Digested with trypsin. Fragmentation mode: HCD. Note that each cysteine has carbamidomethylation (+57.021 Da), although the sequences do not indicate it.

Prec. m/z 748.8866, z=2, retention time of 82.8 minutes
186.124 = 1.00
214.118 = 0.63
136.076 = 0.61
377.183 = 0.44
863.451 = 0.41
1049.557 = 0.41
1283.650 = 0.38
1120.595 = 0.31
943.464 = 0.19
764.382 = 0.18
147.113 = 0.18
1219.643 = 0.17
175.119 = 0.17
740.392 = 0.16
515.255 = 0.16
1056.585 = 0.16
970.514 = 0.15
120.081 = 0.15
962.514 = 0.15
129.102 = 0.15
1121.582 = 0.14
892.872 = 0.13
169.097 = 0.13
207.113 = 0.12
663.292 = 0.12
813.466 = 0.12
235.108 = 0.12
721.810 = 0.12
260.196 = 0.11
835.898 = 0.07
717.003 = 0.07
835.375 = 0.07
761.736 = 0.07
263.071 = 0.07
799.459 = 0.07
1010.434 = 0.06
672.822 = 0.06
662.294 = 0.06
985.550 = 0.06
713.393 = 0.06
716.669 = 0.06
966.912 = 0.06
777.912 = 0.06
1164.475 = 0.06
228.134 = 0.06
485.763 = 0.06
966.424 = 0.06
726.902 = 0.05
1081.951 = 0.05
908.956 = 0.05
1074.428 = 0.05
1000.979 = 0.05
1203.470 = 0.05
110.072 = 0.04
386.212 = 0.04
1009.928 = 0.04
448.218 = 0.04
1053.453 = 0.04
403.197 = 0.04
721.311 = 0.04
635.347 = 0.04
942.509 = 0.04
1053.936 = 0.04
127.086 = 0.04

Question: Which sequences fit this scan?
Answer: NVYASVVEDM(ox)ILK, 0.99

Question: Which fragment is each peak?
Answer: 129.102 = y1-18, 136.076 = Imm-Y, 147.113 = y1, 186.124 = a2, 207.113 = YA-28 internal, 214.118 = b2, 235.108 = YA internal, 260.196 = y2, 263.071 = DM(ox) internal, 377.183 = b3, 448.218 = b4, 635.347 = y5, 764.382 = y6, 799.459 = y7-64, 863.451 = y7, 962.514 = y8, 985.550 = y9-64, 1049.557 = y9, 1056.585 = y10-64, 1120.595 = y10, 1283.650 = y11

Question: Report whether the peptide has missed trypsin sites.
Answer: Missed sites: 0.

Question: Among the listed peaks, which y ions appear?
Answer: y1, y2, y5, y6, y7, y8, y9, y10 and y11.

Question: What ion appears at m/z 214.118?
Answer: m/z 214.118 represents b2, namely the first 2 residues (NV), charge 1+.